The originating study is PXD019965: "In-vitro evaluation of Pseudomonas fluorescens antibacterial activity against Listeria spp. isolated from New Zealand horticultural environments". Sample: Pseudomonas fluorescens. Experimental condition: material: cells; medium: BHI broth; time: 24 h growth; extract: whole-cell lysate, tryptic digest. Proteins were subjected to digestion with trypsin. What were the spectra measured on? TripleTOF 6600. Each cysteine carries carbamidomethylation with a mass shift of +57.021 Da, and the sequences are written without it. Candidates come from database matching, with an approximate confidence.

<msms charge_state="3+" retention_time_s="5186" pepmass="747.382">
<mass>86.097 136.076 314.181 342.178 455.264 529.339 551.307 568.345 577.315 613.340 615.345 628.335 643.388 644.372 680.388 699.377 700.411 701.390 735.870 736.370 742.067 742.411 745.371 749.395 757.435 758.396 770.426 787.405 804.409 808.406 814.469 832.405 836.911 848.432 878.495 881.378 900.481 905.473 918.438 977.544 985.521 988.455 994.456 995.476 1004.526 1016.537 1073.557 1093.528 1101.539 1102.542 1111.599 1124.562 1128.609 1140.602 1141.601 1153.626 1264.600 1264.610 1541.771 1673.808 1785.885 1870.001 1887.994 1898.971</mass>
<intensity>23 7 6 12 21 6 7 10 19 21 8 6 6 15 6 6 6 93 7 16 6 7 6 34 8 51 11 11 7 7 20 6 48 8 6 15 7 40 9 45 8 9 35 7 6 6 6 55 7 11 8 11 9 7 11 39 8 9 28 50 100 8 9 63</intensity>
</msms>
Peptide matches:
1. GANVLIMAGGTGGHVFPALACAR, probability 90%
Chemical formula: C97H158N30O27S2 | Calculated monoisotopic mass: 2239.1354 Da | Intensity explained: 40% | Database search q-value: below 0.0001 | Source protein: UDP-N-acetylglucosamine--N-acetylmuramyl-(pentapeptide) pyrophosphoryl-undecaprenol N-acetylglucosamine transferase (murG, Q3K744) | Stretches of unproven order: G1-V4, G9-T11, P17-R23
Fragment assignments: y7 = 758.396, y8 = 905.473, y9 = 1004.526, y10 = 1141.601, y15 2+ = 735.870, y16 = 1541.771, y17 2+ = 836.911, y18 = 1785.885, y19 = 1898.971, b4 = 342.178, b5 = 455.264, b6 = 568.345, b7 = 699.377, b8 = 770.426, b11 = 985.521, y10-NH3 = 1124.562, a4 = 314.181, L/I immonium = 86.097